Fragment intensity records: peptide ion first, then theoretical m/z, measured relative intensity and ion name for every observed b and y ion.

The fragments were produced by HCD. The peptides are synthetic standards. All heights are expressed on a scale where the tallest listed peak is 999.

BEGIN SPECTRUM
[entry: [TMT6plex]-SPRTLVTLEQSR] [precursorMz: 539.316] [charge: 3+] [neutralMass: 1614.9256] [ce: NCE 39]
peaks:
(613.869,999) (b9++)
(733.384,979) (y6)
(175.119,789) (y1)
(549.348,619) (b8++)
(285.682,609) (b3++)
(390.210,549) (y3)
(492.806,509) (b7++)
(519.252,490) (y4)
(632.336,440) (y5)
(317.202,420) (b1)
(832.452,380) (y7)
(677.898,340) (b10++)
(721.414,270) (b11++)
(650.373,220) (y11++)
(336.206,210) (b4++)
(442.282,210) (b6++)
(392.748,180) (b5++)
(1046.584,180) (y9)
(262.151,160) (y2)
(945.536,150) (y8)
(367.196,60) (y6++)
(984.604,30) (b7)
(570.356,20) (b3)
(883.556,20) (b6)
(1226.731,20) (b9)
(316.672,10) (y5++)
END SPECTRUM

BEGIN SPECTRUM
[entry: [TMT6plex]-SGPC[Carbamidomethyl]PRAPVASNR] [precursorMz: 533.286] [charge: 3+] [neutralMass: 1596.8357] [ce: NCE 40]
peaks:
(643.352,999) (y6)
(175.119,969) (y1)
(374.224,789) (b2)
(631.307,729) (b4)
(714.389,579) (y7)
(442.734,380) (b6++)
(576.313,380) (b9++)
(712.369,380) (b12++)
(611.832,360) (b10++)
(447.231,340) (y4)
(641.328,340) (y12++)
(478.253,270) (b7++)
(655.348,230) (b11++)
(546.299,210) (y5)
(484.275,140) (y9++)
(317.202,130) (b1)
(322.180,130) (y6++)
(612.817,100) (y11++)
(376.194,90) (y3)
(526.779,70) (b8++)
(728.360,60) (b5)
(471.276,50) (b3)
(289.162,40) (y2)
END SPECTRUM

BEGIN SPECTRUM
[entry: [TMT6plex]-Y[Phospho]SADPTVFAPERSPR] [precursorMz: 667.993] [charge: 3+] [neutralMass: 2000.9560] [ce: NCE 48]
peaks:
(746.296,999) (b4)
(631.269,200) (b3)
(175.119,180) (y1)
(473.200,170) (b1)
(560.232,170) (b2)
(628.841,150) (y11++)
(272.172,130) (y2)
(359.204,130) (y3)
(258.156,60) (y4++)
(741.400,60) (y6)
(371.204,50) (y6++)
(480.257,50) (y8++)
(515.305,40) (y4)
(406.722,30) (y7++)
(812.437,30) (y7)
(959.506,30) (y8)
(529.791,20) (y9++)
(843.349,20) (b5)
(944.396,20) (b6)
(1159.622,10) (y10)
END SPECTRUM

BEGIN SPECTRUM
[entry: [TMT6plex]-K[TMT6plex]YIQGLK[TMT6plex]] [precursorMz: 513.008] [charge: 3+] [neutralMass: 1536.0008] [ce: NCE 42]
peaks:
(375.749,999) (b2++)
(376.276,959) (y1)
(546.381,839) (y3)
(294.218,549) (b1++)
(432.291,490) (b3++)
(674.440,490) (y4)
(496.321,480) (b4++)
(524.831,460) (b5++)
(587.428,270) (b1)
(489.360,250) (y2)
(950.587,220) (y6)
(787.524,190) (y5)
(750.491,160) (b2)
(863.576,110) (b3)
(991.634,80) (b4)
(581.373,70) (b6++)
END SPECTRUM

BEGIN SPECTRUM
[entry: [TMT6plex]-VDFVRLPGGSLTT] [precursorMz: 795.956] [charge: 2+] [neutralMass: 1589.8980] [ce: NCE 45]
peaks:
(444.266,999) (b2)
(591.334,579) (b3)
(329.239,320) (b1)
(690.402,260) (b4)
(221.113,140) (y2)
(120.066,120) (y1)
(632.325,100) (y7)
(1147.647,100) (y11)
(629.361,50) (b10++)
(1000.579,50) (y10)
(745.409,40) (y8)
(846.503,40) (b5)
(901.510,30) (y9)
(1262.674,30) (y12)
(585.845,20) (b9++)
(1170.683,20) (b9)
(480.297,10) (b6++)
(557.335,10) (b8++)
(685.903,10) (b11++)
(1257.715,10) (b10)
END SPECTRUM

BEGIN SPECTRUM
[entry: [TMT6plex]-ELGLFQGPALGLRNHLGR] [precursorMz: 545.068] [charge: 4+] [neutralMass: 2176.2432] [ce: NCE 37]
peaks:
(630.868,999) (y12++)
(642.402,979) (b4)
(529.318,739) (b3)
(602.357,490) (y11++)
(694.897,320) (y13++)
(518.312,180) (y9++)
(461.770,170) (y8++)
(553.831,170) (y10++)
(789.471,170) (b5)
(175.119,100) (y1)
(359.213,100) (b1)
(472.297,90) (b2)
(401.907,70) (y11+++)
(768.431,60) (y14++)
(232.140,50) (y2)
(345.224,30) (y3)
(482.283,30) (y4)
(596.326,30) (y5)
(433.259,20) (y7++)
(791.469,20) (b13++)
(917.529,20) (b6)
(974.551,20) (b7)
(420.914,10) (y12+++)
END SPECTRUM

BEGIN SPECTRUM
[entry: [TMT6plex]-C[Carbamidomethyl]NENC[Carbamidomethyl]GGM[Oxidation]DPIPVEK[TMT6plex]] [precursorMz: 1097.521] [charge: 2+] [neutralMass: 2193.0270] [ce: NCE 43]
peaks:
(701.440,999) (y4)
(376.276,480) (y1)
(505.318,330) (y2)
(390.201,290) (b1)
(633.286,260) (b3)
(504.244,230) (b2)
(747.329,230) (b4)
(911.576,140) (y6)
(1021.403,130) (b7)
(907.360,90) (b5)
(964.381,80) (b6)
(604.387,70) (y3)
(814.524,40) (y5)
(1026.603,20) (y7)
(1283.465,20) (b9)
END SPECTRUM

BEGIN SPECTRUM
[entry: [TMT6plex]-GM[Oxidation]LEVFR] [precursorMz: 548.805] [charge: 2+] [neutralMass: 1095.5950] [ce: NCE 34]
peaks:
(175.119,999) (y1)
(421.256,684) (y3)
(676.354,510) (b4)
(775.422,402) (b5)
(663.382,185) (y5)
(922.491,141) (b6)
(547.311,119) (b3)
(287.192,109) (b1)
(550.298,87) (y4)
(434.227,76) (b2)
(322.187,65) (y2)
END SPECTRUM

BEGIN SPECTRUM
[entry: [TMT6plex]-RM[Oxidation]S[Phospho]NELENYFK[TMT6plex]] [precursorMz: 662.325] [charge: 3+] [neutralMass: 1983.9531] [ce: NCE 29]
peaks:
(523.344,999) (y2)
(472.199,829) (b5++)
(376.276,659) (y1)
(593.262,609) (b7++)
(528.741,539) (b6++)
(650.284,460) (b8++)
(800.450,460) (y4)
(686.407,440) (y3)
(929.493,310) (y5)
(731.815,180) (b9++)
(1042.577,150) (y6)
(350.656,130) (b3++)
(407.678,90) (b4++)
(386.271,60) (b1)
(805.350,50) (b10++)
(193.639,40) (b1++)
(267.157,40) (b2++)
(465.250,30) (y5++)
(521.792,30) (y6++)
(1171.620,30) (y7)
(1285.663,30) (y8)
(343.707,20) (y3++)
END SPECTRUM

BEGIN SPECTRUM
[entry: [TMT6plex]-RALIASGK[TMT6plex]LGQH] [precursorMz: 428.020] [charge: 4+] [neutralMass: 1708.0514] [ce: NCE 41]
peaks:
(156.077,999) (y1)
(419.280,380) (b8+++)
(475.982,210) (b10+++)
(628.416,170) (b8++)
(456.975,140) (b9+++)
(457.308,120) (b2)
(377.760,110) (b5++)
(449.787,110) (b7++)
(193.639,100) (b1++)
(285.700,100) (b3++)
(342.242,90) (b4++)
(570.393,80) (b3)
(229.158,60) (b2++)
(898.567,60) (b7)
(421.276,50) (b6++)
(713.469,50) (b10++)
(386.271,40) (b1)
(683.477,40) (b4)
(684.958,40) (b9++)
(518.668,30) (b11+++)
(754.514,30) (b5)
(341.157,20) (y3)
(478.280,10) (y7++)
END SPECTRUM

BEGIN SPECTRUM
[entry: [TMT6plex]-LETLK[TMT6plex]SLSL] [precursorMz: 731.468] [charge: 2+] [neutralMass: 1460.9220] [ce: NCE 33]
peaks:
(622.405,999) (b7++)
(665.921,799) (b8++)
(565.863,440) (b6++)
(522.347,370) (b5++)
(343.254,330) (b1)
(472.297,300) (b2)
(1119.682,230) (y8)
(990.640,190) (y7)
(776.508,130) (y5)
(686.429,120) (b4)
(573.345,110) (b3)
(889.592,80) (y6)
(219.134,30) (y2)
END SPECTRUM

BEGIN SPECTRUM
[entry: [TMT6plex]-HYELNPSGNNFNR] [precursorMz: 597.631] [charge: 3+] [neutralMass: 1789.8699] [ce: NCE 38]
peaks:
(659.335,999) (b3)
(367.229,939) (b1)
(905.422,819) (y8)
(330.171,669) (b3++)
(721.338,609) (y6)
(808.370,579) (y7)
(530.292,380) (b2)
(886.462,370) (b5)
(772.419,290) (b4)
(386.713,210) (b4++)
(453.215,210) (y8++)
(443.735,180) (b5++)
(175.119,160) (y1)
(265.650,150) (b2++)
(436.230,110) (y3)
(664.316,110) (y5)
(550.273,100) (y4)
(1019.465,70) (y9)
(289.162,60) (y2)
(184.118,30) (b1++)
END SPECTRUM

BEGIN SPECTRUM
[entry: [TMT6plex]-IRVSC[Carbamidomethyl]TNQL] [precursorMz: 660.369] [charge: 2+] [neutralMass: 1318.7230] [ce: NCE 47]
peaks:
(343.254,999) (b1)
(530.792,891) (b7++)
(132.102,756) (y1)
(499.355,459) (b2)
(1060.577,378) (b7)
(423.247,351) (b5++)
(473.771,297) (b6++)
(685.456,297) (b4)
(946.534,189) (b6)
(845.486,135) (b5)
(260.160,108) (y2)
(594.821,54) (b8++)
(598.424,54) (b3)
(977.483,54) (y8)
END SPECTRUM